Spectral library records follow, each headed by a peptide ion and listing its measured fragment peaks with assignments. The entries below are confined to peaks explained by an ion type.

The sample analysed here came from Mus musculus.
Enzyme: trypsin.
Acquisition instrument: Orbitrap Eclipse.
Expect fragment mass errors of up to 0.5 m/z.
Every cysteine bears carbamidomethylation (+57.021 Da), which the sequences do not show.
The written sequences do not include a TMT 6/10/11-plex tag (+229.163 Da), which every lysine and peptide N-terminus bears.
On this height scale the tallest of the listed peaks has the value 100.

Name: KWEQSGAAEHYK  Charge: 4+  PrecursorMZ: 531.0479
Masse 338.84, Int. 49.1 = y3++
Masse 376.25, Int. 58.6 = y1+
Masse 377.27, Int. 14.6 = y1+ 13C
Masse 403.43, Int. 8.0 = y4++
Masse 451.85, Int. 10.6 = b3++
Masse 516.03, Int. 16.2 = b4++
Masse 539.39, Int. 100.0 = y2+
Masse 540.40, Int. 25.1 = y2+ 13C
Masse 559.53, Int. 21.3 = b5++ or a1+
Masse 587.94, Int. 66.9 = b6++
Masse 623.20, Int. 39.3 = b7++
Masse 658.84, Int. 47.7 = b8++
Masse 676.36, Int. 18.9 = y3+
Masse 723.52, Int. 82.3 = b9++
Masse 788.32, Int. 7.0 = y4-NH3+
Masse 859.37, Int. 9.0 = y5-NH3+
ID confidence: very strong, 99%

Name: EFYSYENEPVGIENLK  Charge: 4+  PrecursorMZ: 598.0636
Masse 331.25, Int. 7.5 = a1+
Masse 359.21, Int. 17.3 = b1+
Masse 376.25, Int. 100.0 = y1+
Masse 377.26, Int. 16.7 = y1+ 13C
Masse 489.35, Int. 26.9 = y2+
Masse 506.28, Int. 25.4 = b2+
Masse 507.25, Int. 9.5 = b2+ 13C
Masse 549.99, Int. 14.8 = y8++
Masse 586.34, Int. 8.9 = y3-NH3+
Masse 603.41, Int. 28.6 = y3+
Masse 604.51, Int. 10.8 = y3+ 13C
Masse 646.48, Int. 10.5 = b8++
Masse 669.39, Int. 31.9 = b3+
Masse 670.40, Int. 12.0 = b3+ 13C
Masse 715.47, Int. 17.7 = y4-NH3+
Masse 732.36, Int. 23.1 = y4+
Masse 733.41, Int. 13.1 = y4+ 13C
Masse 738.32, Int. 30.7 = b4-H2O+
Masse 739.45, Int. 16.1 = b4-H2O+ 13C
Masse 756.33, Int. 45.7 = b4+
Masse 757.42, Int. 23.7 = b4+ 13C
Masse 901.39, Int. 8.8 = b5-H2O+
Masse 902.50, Int. 26.4 = y6+
Masse 903.46, Int. 8.3 = y6+ 13C
Masse 919.49, Int. 21.0 = b5+
Masse 920.47, Int. 12.5 = b5+ 13C
Masse 1048.52, Int. 22.0 = b6+
Masse 1049.47, Int. 14.7 = b6+ 13C
Masse 1162.57, Int. 7.6 = b7+
Masse 1291.57, Int. 16.3 = b8+
Masse 1292.53, Int. 13.5 = b8+ 13C
ID confidence: very strong, 99%

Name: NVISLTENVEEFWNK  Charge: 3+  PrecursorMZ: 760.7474
Masse 344.26, Int. 25.4 = b1+
Masse 376.31, Int. 71.6 = y1+
Masse 415.21, Int. 33.3 = a2+
Masse 443.12, Int. 31.9 = b2+
Masse 490.29, Int. 100.0 = y2+
Masse 493.76, Int. 24.3 = b7++
Masse 556.48, Int. 45.9 = b3+
Masse 600.41, Int. 30.5 = b9++
Masse 643.58, Int. 63.4 = b4+
Masse 644.50, Int. 18.3 = b4+ 13C
Masse 676.24, Int. 62.8 = y3+
Masse 756.65, Int. 31.0 = b5+
Masse 857.46, Int. 40.9 = b6+
Masse 986.52, Int. 21.0 = b7+
Masse 1100.86, Int. 18.8 = b8+
ID confidence: very strong, 99%